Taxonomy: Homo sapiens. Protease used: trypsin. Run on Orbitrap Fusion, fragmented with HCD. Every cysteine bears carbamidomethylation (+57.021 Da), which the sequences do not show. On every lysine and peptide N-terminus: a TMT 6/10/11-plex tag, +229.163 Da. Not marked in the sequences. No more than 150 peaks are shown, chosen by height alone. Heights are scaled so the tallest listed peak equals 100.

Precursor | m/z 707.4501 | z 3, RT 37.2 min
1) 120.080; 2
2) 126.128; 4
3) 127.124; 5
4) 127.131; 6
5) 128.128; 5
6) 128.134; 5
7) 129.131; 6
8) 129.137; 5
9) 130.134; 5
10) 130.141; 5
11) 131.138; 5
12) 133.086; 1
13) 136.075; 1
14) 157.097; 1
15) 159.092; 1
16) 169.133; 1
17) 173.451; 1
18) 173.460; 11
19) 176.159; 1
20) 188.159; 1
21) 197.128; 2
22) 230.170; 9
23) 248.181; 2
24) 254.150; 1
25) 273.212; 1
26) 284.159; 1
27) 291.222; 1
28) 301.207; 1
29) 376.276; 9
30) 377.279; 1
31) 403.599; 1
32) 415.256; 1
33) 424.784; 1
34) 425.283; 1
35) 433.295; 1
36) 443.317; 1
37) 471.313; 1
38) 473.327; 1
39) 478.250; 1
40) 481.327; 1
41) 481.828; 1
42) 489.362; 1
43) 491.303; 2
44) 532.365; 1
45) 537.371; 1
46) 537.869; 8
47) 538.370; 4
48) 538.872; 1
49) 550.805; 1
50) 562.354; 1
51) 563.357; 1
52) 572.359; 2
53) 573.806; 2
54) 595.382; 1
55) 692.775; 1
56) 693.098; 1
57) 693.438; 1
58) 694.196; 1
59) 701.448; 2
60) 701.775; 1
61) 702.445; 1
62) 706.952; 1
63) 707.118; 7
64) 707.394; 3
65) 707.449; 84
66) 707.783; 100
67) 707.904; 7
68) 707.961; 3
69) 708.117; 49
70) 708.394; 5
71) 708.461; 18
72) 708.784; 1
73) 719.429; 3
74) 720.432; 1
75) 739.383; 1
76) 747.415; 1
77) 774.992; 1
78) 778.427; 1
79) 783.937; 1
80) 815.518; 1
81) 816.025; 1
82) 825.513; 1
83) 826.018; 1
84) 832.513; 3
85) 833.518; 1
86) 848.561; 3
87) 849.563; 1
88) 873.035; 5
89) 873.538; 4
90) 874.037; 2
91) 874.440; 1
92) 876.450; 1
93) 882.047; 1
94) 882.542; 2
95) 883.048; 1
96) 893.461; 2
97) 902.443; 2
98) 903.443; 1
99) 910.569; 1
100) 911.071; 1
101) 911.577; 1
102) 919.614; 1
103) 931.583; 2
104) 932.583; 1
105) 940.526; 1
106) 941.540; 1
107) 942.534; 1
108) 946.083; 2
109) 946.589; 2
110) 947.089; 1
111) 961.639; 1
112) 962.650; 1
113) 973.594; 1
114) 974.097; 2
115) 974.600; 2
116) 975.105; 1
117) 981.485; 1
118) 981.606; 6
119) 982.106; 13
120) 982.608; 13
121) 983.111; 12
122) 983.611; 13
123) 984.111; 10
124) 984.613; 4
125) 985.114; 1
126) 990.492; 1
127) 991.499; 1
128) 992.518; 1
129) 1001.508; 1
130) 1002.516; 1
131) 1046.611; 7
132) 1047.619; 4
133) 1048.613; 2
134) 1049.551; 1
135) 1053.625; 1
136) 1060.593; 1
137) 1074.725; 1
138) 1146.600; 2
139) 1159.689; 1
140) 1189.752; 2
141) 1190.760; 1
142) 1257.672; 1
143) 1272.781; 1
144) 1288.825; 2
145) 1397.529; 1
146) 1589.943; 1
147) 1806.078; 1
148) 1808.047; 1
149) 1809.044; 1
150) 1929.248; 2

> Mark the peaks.
376.276 -> y1+; 491.303 -> y2+; 848.561 -> y3+; 424.784 -> y3++; 961.639 -> y4+; 481.327 -> y4++; 1074.725 -> y5+; 537.869 -> y5++; 1189.752 -> y6+; 595.382 -> y6++; 1288.825 -> y7+; 774.992 -> y9++; 825.513 -> y10++; 910.569 -> y12++; 301.207 -> b1+; 471.313 -> b3+; 572.359 -> b4+; 719.429 -> b5+; 832.513 -> b6+; 931.583 -> b7+; 1046.611 -> b8+; 1159.689 -> b9+; 1272.781 -> b10+; 815.518 -> b11++; 873.035 -> b12++; 273.212 -> a1+; 443.317 -> a3+; 707.449 -> prec+++; 120.080 -> imm(F); 230.170 -> whole tag; 126.128 -> tag reporter; 127.124 -> tag reporter; 127.131 -> tag reporter; 128.128 -> tag reporter; 128.134 -> tag reporter; 129.131 -> tag reporter; 129.137 -> tag reporter; 130.134 -> tag reporter; 130.141 -> tag reporter; 131.138 -> tag reporter; 377.279 -> y1+ isotope; 425.283 -> y3++ isotope; 481.828 -> y4++ isotope; 538.370 -> y5++ isotope; 538.872 -> y5++ 2nd isotope; 707.783 -> prec+++ isotope; 708.117 -> prec+++ 2nd isotope; 720.432 -> b5+ isotope; 816.025 -> b11++ isotope; 826.018 -> y10++ isotope; 833.518 -> b6+ isotope; 849.563 -> y3+ isotope; 873.538 -> b12++ isotope; 874.037 -> b12++ 2nd isotope; 911.071 -> y12++ isotope; 911.577 -> y12++ 2nd isotope; 932.583 -> b7+ isotope; 962.650 -> y4+ isotope; 1047.619 -> b8+ isotope; 1048.613 -> b8+ 2nd isotope; 1190.760 -> y6+ isotope

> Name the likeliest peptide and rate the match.
AGLTFLVDLIKN(+0.98)K, almost certain

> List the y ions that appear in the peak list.
y1, y2, y3, y4, y5, y6, y7, y9, y10 and y12.

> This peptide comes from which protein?
Maltose/maltodextrin-binding periplasmic protein (malE, P0AEX9, Escherichia coli), residues 216 to 228.